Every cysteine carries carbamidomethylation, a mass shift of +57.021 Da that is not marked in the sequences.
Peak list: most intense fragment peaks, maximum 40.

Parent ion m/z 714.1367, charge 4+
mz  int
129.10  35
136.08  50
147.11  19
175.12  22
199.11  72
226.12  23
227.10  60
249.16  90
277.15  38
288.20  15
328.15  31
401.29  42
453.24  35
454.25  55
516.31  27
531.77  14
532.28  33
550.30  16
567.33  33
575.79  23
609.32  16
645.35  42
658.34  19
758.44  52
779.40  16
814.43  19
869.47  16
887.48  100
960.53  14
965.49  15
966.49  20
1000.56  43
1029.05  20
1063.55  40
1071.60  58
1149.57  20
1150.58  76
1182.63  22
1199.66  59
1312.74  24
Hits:
#1 PETLNELHLDHNKIQAIELEDLLR - 99%
Mods: none; Calculated mass: 2852.5032 Da; Explained intensity: 50%; Backbone bonds with an ion: 15 of 23
Peak identities:
175.12	y1
288.20	y2
401.29	y3
516.31	y4
645.35	y5
758.44	y6
887.48	y7
1000.56	y8
1071.60	y9
1199.66	y10
1312.74	y11
960.53	y16^2
1029.05	y17^2
227.10	b2
328.15	b3
869.47	y7-H2O
1182.63	y10-NH3
199.11	a2

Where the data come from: The sample under study is from Homo sapiens. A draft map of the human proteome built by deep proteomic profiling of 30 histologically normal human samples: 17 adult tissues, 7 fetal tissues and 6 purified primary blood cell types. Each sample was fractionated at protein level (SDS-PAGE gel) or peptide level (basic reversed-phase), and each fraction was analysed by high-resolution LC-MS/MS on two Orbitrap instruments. Experimental condition: clinical group: histologically normal; time: fetal; material: testis; extract: basic reversed-phase peptide fractionation; method: basic reversed-phase fractionation, LTQ Orbitrap Elite; fraction: 28. How were the ions fragmented? By HCD.